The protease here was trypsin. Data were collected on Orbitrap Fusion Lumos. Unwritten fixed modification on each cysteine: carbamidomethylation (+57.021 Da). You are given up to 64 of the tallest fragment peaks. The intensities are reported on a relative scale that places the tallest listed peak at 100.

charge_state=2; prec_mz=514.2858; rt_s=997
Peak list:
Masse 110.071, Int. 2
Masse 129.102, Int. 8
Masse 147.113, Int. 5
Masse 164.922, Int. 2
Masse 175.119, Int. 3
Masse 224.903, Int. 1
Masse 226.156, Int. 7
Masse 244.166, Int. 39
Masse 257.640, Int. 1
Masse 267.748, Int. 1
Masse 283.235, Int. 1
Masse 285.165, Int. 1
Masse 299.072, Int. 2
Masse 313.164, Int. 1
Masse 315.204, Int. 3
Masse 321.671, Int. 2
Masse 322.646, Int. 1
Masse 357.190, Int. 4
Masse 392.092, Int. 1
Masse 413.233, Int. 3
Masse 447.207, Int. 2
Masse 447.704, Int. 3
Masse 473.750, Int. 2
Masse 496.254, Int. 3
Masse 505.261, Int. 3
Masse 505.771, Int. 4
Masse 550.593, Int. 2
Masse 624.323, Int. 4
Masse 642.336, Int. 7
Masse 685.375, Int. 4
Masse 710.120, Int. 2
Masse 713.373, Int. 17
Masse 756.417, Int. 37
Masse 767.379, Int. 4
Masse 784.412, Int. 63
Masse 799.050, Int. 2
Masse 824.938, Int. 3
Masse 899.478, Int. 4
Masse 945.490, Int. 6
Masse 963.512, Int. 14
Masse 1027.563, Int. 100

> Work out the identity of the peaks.
129.102 (y_1-H2O), 147.113 (y_1), 226.156 (y_2-H2O), 244.166 (y_2), 257.640 (b_4++), 285.165 (b_2), 315.204 (y_3), 321.671 (b_5++), 357.190 (b_6++), 413.233 (b_3), 505.771 (precursor-NH3++), 624.323 (b_5-H2O), 642.336 (b_5), 685.375 (a_6), 713.373 (b_6), 756.417 (a_7), 767.379 (b_7-NH3), 784.412 (b_7), 1027.563 (precursor)

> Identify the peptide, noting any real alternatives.
RQQTQAAPK (99%)

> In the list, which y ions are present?
y1, y2 and y3.

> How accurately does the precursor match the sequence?
By calculation the m/z is 514.2858, which means an error of 0.0 ppm.